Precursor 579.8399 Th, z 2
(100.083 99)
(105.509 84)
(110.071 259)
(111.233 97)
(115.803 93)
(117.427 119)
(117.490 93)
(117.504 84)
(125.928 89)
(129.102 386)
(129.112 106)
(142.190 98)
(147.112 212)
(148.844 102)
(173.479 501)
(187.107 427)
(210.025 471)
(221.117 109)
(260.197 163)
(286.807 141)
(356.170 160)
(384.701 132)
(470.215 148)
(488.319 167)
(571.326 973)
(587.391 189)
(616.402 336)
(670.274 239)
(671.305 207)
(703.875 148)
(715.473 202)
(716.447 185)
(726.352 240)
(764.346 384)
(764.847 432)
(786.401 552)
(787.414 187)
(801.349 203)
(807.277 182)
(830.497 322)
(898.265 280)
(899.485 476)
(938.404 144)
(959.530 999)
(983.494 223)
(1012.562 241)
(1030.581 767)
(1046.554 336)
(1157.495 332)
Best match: KAEDVATAILK [99%]
Modified residues: none
Calculated monoisotopic mass: 1157.6656 Da
Precursor mass error: -0.3 ppm
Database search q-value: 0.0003
Species: Schizosaccharomyces japonicus
Explained peaks:
(100.083 99) unassigned
(105.509 84) unassigned
(110.071 259) unassigned
(111.233 97) unassigned
(115.803 93) unassigned
(117.427 119) unassigned
(117.490 93) unassigned
(117.504 84) unassigned
(125.928 89) unassigned
(129.102 386) y1-H2O
(129.112 106) unassigned
(142.190 98) unassigned
(147.112 212) y1
(148.844 102) unassigned
(173.479 501) unassigned
(187.107 427) unassigned
(210.025 471) unassigned
(221.117 109) unassigned
(260.197 163) y2
(286.807 141) unassigned
(356.170 160) unassigned
(384.701 132) b8-H2O(2+)
(470.215 148) unassigned
(488.319 167) unassigned
(571.326 973) precursor-NH3(2+)
(587.391 189) unassigned
(616.402 336) y6
(670.274 239) unassigned
(671.305 207) unassigned
(703.875 148) unassigned
(715.473 202) y7
(716.447 185) unassigned
(726.352 240) unassigned
(764.346 384) unassigned
(764.847 432) unassigned
(786.401 552) b8
(787.414 187) unassigned
(801.349 203) unassigned
(807.277 182) unassigned
(830.497 322) y8
(898.265 280) unassigned
(899.485 476) b9
(938.404 144) unassigned
(959.530 999) y9
(983.494 223) unassigned
(1012.562 241) b10
(1030.581 767) y10
(1046.554 336) unassigned
(1157.495 332) unassigned

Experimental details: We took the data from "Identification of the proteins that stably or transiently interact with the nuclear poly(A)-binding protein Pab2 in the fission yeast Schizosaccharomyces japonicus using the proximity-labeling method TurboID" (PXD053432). The analysed material came from Schizosaccharomyces japonicus. Sample conditions: material: vegetative cells; genotype: Pab2-TurboID fusion; treatment: bait: Pab2-TurboID proximity labeling; extract: streptavidin enrichment of biotinylated proteins. Digest: trypsin. Instrument: Orbitrap Fusion (fragmentation by HCD).